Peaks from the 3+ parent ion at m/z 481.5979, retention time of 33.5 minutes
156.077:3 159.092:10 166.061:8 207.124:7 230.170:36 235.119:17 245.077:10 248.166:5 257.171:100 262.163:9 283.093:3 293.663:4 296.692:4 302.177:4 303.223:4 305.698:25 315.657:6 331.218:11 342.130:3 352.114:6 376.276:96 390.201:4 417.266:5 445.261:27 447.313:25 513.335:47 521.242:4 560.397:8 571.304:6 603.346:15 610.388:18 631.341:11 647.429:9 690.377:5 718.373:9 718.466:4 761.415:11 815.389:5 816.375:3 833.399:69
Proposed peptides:
- [+229.1629]-TNWSDPHK[+229.1629] | 99%
Modified residues: a TMT 6/10/11-plex tag on the N-terminus and a TMT 6/10/11-plex tag on K8; Chemical formula: C59[13C]8H101N15[15N]2O18; Precursor mass error: -0.1 ppm; Intensity explained: 79%; Bonds covered: 7 of 7; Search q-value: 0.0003; Neutral mass: 1441.772 Da; Residues the ladder does not order: none
Peak assignments: 159.092 is imm W, 207.124 is internal PH-CO, 230.170 is tag ion, 235.119 is internal PH, 257.171 is y2 2+, 303.223 is a1, 305.698 is y3 2+, 331.218 is b1, 376.276 is y1, 417.266 is a2, 445.261 is b2, 513.335 is y2, 603.346 is a3, 610.388 is y3, 631.341 is b3, 690.377 is a4, 718.373 is b4, 815.389 is b5-H2O, 816.375 is b5-NH3, 833.399 is b5

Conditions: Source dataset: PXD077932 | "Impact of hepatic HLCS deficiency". Sampled organism(s): Mus musculus. Sample conditions: run type: fraction series; material: liver; genotype: Hlcs floxed; time: 24 h fasted; tmt mix: eGFP-injected control and iCre-injected Hlcs liver knockout; fraction: 4. The peptides result from digestion with trypsin. Spectra from Orbitrap Fusion Lumos, fragmentation method HCD.